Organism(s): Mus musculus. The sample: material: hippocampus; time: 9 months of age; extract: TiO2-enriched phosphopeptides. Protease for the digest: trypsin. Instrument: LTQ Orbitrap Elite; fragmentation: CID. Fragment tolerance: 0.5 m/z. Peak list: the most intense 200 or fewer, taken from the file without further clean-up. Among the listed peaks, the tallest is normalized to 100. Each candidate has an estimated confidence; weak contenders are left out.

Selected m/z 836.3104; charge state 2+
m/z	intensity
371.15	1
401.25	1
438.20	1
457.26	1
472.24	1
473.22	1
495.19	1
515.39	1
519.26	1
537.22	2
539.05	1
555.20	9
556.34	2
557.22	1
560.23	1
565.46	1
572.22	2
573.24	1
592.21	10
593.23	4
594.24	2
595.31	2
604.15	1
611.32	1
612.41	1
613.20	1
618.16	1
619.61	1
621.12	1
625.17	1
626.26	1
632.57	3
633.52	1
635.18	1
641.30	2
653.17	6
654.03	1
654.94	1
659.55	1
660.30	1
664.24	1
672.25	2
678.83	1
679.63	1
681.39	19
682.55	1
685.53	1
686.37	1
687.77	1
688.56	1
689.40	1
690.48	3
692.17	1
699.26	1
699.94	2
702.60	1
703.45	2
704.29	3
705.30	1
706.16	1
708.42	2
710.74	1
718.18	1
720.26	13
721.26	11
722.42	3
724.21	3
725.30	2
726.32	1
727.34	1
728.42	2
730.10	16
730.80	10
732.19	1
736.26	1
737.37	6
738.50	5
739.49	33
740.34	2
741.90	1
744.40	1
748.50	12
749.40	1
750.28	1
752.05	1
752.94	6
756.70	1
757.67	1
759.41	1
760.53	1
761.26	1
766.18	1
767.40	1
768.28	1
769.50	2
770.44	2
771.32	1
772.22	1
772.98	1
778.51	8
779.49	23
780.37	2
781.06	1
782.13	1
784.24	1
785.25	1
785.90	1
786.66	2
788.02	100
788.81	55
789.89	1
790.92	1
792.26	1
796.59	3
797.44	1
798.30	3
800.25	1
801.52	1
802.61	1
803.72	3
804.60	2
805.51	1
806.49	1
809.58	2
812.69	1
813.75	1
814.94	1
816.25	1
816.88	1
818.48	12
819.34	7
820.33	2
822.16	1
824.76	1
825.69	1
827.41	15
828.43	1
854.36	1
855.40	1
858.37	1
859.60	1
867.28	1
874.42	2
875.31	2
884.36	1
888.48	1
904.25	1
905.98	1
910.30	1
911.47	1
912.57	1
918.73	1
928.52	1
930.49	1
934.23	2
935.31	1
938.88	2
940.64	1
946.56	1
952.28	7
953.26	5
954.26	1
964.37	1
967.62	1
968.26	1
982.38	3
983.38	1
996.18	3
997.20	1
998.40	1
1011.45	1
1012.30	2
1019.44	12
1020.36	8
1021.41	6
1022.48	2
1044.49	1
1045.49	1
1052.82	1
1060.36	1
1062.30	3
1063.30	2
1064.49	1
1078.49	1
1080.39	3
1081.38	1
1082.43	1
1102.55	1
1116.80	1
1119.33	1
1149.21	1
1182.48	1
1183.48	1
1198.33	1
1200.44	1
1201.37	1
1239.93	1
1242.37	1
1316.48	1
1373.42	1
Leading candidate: TPGTDT[+79.9663]PSDQPC[+57.0215]C[+57.0215]R [95%]
Formula: C61H99N20O29PS2; Calculated mass: 1670.6066 Da; Protein match: SH3-domain GRB2-like 3 (Sh3gl3, A0A0R4J0B8); Protein positions: 278-291; Precursor neutral mass: 1670.606 Da
Fragment matches:
  739.49 b8-98
  827.41 precursor-18^2
  720.26 y5
  1019.44 y8
  592.21 y4
  555.20 b6-98
  1020.36 y8 iso1
  952.28 b9
  653.17 b6
  953.26 b9 iso1
  593.23 y4 iso1
  1080.39 b10
  1062.30 b10-18
  982.38 b10-98
  740.34 b8-98 iso1
  1063.30 b10-18 iso1
  556.34 b6-98 iso1
  1081.38 b10 iso1
  654.03 b6 iso1
  983.38 b10-98 iso1